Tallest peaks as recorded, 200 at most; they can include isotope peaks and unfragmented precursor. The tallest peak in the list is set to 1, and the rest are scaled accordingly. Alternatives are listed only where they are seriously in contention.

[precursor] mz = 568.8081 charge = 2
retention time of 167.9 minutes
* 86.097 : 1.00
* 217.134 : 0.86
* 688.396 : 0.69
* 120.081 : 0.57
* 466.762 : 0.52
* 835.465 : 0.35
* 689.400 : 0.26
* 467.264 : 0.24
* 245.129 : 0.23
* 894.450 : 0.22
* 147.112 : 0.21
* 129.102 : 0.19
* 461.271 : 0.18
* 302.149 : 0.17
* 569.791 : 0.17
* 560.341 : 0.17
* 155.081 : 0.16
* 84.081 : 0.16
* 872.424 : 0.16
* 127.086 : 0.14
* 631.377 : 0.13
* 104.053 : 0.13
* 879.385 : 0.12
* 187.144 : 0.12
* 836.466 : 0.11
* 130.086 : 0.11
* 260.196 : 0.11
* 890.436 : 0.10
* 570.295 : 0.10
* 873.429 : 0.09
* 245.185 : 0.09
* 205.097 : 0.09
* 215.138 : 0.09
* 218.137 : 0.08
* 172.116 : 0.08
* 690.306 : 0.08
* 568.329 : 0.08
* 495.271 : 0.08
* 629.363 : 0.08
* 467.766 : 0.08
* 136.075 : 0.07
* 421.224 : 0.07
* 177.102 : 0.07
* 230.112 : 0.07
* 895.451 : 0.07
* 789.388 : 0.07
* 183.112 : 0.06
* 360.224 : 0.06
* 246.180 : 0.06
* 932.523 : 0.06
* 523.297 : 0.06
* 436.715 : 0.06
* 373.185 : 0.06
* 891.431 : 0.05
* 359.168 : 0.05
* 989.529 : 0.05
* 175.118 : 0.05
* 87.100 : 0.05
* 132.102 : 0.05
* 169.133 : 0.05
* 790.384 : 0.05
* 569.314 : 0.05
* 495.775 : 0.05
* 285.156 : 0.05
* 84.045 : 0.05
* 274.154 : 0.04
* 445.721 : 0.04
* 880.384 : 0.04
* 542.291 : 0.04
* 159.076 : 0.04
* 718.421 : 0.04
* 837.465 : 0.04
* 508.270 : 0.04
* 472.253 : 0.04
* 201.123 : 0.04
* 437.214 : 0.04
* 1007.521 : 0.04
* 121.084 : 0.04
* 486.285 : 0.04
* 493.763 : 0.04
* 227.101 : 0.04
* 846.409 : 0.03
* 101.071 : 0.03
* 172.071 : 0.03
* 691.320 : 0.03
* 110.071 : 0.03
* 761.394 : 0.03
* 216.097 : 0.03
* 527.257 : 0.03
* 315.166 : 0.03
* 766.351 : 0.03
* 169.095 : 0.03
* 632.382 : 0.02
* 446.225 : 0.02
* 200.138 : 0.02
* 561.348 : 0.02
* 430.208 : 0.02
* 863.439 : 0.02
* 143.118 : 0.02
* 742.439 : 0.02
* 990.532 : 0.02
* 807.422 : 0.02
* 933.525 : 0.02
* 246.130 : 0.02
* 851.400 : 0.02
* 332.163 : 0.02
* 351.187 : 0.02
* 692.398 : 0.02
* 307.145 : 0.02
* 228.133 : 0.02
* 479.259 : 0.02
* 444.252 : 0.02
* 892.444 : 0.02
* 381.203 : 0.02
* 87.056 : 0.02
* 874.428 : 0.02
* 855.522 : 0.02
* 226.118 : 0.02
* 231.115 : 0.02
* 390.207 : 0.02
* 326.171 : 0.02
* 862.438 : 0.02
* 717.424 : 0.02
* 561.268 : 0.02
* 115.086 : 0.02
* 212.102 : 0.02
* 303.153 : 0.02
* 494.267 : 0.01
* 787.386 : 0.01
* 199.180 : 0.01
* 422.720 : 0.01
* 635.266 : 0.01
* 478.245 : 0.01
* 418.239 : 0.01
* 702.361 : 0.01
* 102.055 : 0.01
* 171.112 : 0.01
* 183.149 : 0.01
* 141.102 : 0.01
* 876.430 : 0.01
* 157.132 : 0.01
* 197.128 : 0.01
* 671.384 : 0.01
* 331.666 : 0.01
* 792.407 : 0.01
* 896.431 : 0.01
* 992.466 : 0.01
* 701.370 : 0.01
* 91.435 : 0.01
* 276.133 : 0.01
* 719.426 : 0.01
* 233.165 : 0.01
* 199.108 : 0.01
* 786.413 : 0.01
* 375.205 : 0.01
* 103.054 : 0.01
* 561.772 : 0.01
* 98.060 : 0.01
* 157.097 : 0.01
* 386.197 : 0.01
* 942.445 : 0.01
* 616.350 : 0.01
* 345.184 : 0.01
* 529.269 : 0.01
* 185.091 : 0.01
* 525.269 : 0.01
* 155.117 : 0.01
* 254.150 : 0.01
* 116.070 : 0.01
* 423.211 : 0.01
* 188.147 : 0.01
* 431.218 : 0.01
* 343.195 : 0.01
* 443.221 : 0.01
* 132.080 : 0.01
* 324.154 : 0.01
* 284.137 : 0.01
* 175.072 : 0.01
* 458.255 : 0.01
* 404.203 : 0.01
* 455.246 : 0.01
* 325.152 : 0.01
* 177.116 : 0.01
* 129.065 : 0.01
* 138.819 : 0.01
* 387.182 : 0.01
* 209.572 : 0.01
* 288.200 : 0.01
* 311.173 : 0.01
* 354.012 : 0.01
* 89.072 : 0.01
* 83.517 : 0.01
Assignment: FGPFGAVTNVK (99%)
Mods: none
Elemental formula: C54H81N13O14
Precursor error: -0.8 ppm
Cleavages seen: 10 of 10
Observed mass: 1135.602 Da
Order taken from the database: none
What each peak is: Imm-K-NH3 at 84.081; Imm-N at 87.056; Imm-F at 120.081; Imm-F 13C at 121.084; y1-H2O at 129.102; y1-NH3 at 130.086; y1 at 147.112; a2 at 177.102; b2 at 205.097; internal GAV at 228.133; y2 at 246.180; a3 at 274.154; internal FGA at 276.133; b3-H2O at 284.137; b3 at 302.149; b3 13C at 303.153; internal VTN at 315.166; y3-NH3 at 343.195; internal GPFG at 359.168; y3 at 360.224; internal PFGA at 373.185; y8²⁺ at 418.239; y4 at 461.271; y9²⁺ at 466.762; y9²⁺ 13C at 467.264; y9²⁺ 13C2 at 467.766; internal PFGAV at 472.253; y10²⁺ at 495.271; y10²⁺ 13C at 495.775; y5 at 560.341; y5 13C at 561.348; y6 at 631.377; y6 13C at 632.382; y7 at 688.396; y7 13C at 689.400; y8 at 835.465; y8 13C at 836.466; y8 13C2 at 837.465; y9 at 932.523; y9 13C at 933.525

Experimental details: The sample analysed here came from Homo sapiens. Method development for a DNA pull-down combined with on-bead digestion and dimethyl labeling or label-free LC-MS/MS quantification to identify transcription factors binding specific DNA motifs. Pull-down conditions (digestion, detergent, extract and DNA amounts) are optimised with an SP1 motif, then applied to GATA1, RUNX1 and SP1 motifs in K562 cells, primary foreskin fibroblasts and PBMCs, alongside deep nuclear proteomes of K562 and PBMCs. Recorded for this sample: strain: K562; treatment: none (nuclear proteome); extract: nuclear extract, FASP digest; method: label-free, SAX fractionation; fraction: SAX pH 11. MS2 fragmentation method: HCD.